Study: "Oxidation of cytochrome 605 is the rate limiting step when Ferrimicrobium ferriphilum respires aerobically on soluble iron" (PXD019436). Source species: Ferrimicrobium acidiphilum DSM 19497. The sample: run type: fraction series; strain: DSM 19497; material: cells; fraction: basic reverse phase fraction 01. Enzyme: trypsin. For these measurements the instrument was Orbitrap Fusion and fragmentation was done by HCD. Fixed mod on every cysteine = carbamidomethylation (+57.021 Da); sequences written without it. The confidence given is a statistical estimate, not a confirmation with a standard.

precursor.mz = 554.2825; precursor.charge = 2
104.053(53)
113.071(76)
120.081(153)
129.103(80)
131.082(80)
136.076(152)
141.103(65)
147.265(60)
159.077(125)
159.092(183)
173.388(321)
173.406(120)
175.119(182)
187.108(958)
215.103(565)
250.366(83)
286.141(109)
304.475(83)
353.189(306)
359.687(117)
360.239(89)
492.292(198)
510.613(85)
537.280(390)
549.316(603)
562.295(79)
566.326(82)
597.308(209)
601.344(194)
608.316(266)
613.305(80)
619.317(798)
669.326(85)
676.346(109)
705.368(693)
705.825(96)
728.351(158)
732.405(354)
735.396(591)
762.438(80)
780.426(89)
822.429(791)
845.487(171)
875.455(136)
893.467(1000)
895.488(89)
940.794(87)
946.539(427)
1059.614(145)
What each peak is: 175.12 is y1, 492.29 is y4, 549.32 is y5, 735.40 is y6, 822.43 is y7, 893.47 is y8, 215.10 is b2, 286.14 is b3, 359.69 is y6-17(2+), 875.46 is y8-18, 187.11 is a2, 131.08 is int AS-28, 159.08 is int AS, 120.08 is imm. F, 159.09 is imm. W
Suggested sequence: DVASWGFLGR
P(correct): 0.99
PTMs: none
Theoretical neutral mass: 1106.5509 Da
Error: -0.4 ppm
Intensity explained: 48%
Backbone bonds with an ion: 6 of 9
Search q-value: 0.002
Source protein: SPBc2 prophage-derived glycosyltransferase SunS (sunS1, A0A0D8FWE2)
Residues: 303-312
Species: Ferrimicrobium acidiphilum